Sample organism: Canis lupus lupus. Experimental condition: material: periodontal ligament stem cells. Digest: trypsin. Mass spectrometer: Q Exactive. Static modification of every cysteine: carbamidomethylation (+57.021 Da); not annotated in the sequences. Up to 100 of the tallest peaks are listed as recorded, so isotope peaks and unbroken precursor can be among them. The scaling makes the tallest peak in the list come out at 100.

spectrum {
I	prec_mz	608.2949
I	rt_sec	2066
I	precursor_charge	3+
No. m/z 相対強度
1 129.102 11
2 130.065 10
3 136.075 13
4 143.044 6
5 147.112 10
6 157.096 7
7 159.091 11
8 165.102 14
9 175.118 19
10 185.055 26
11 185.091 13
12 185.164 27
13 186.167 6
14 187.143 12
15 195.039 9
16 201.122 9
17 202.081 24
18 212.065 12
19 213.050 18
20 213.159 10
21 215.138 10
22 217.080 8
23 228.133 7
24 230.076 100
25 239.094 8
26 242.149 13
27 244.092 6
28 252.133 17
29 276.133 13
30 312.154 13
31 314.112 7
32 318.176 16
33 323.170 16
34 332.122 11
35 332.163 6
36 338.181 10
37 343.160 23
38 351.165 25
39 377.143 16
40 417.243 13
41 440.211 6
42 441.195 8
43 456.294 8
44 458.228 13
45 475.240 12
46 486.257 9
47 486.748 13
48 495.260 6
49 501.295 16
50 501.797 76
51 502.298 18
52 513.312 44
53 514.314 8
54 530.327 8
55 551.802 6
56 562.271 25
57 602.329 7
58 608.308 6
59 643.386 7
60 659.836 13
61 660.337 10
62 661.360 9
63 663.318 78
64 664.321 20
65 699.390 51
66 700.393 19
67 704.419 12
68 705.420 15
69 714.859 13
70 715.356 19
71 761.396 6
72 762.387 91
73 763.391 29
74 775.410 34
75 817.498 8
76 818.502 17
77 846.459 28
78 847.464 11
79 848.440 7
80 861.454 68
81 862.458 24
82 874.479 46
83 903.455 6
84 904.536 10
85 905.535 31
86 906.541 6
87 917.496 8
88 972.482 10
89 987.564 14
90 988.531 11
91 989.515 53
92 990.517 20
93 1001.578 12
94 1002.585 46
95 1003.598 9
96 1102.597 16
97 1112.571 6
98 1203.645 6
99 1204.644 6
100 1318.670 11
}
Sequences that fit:
1) DNFQDTLQVVTSHYR, probability 99%
Chemical formula: C79H119N23O27
Intensity explained: 47%
Backbone bonds with an ion: 13 of 14
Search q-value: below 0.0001
What each peak is: 230.076 (b2), 762.387 (y6), 663.318 (y5), 861.454 (y7), 989.515 (y8), 763.391 (y6 iso1), 562.271 (y4), 862.458 (y7 iso1), 202.081 (a2), 990.517 (y8 iso1), 664.321 (y5 iso1), 175.118 (y1), 715.356 (y12-NH3^2), 213.050 (b2-NH3), 377.143 (b3), 1102.597 (y9), 276.133 (FQ internal), 136.075 (immonium Y), 242.149 (LQ internal), 714.859 (y12-H2O^2), 659.836 (y11^2), 486.748 (y8-NH3^2), 212.065 (b2-H2O), 187.143 (TL-CO internal), 475.240 (y3), 1318.670 (y11), 972.482 (y8-NH3), 215.138 (TL internal), 660.337 (y11^2 iso1), 338.181 (y2), 201.122 (VT internal), 486.257 (y8-H2O^2), 217.080 (DT internal), 602.329 (y10^2), 228.133 (QV internal), 332.163 (y5^2), 1203.645 (y10), 551.802 (y9^2), 495.260 (y8^2), 1204.644 (y10 iso1), 244.092 (QD internal)
Probable co-eluting peptide: NDIVNMLVGNK (2+, m/z 608.82): 147.112 (y1), 318.176 (y3), 343.160 (b3), 417.243 (y4), 530.327 (y5), 775.410 (y7), 874.479 (y8), 987.564 (y9)